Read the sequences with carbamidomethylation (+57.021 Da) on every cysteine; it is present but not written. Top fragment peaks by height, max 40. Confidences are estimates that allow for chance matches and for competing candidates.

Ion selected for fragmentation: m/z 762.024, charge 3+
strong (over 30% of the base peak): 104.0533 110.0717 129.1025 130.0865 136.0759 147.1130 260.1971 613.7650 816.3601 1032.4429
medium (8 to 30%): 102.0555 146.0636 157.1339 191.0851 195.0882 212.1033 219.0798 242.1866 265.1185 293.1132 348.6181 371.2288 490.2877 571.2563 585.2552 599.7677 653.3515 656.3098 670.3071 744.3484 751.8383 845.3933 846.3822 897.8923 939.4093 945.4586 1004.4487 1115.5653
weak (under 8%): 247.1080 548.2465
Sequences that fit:
#1 MSGN(deam)GRELGEHGLYEYTELK, probability 80%
Neutral mass: 2283.050 Da
Matched peaks: {"102.0555": "Imm-E", "104.0533": "Imm-M", "110.0717": "Imm-H", "129.1025": "y1-H2O", "130.0865": "y1-NH3", "136.0759": "Imm-Y", "147.1130": "y1", "191.0851": "a2", "195.0882": "internal HG", "219.0798": "b2", "242.1866": "y2-H2O", "247.1080": "internal YT-H2O", "260.1971": "y2", "265.1185": "internal YT", "293.1132": "internal YE", "371.2288": "y3-H2O", "490.2877": "y4", "585.2552": "b11++", "613.7650": "b12++", "653.3515": "y5", "670.3071": "b13++", "751.8383": "b14++", "816.3601": "b15++", "846.3822": "b8", "897.8923": "b16++", "939.4093": "b17-H2O++", "945.4586": "y7", "1004.4487": "a10", "1032.4429": "b10", "1115.5653": "y9"}

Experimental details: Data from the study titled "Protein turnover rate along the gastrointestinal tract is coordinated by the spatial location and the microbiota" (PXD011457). Species sampled: Mus musculus. Conditions of this sample: fraction: SAX fraction pH 3. Protease: trypsin. Fragmentation = HCD.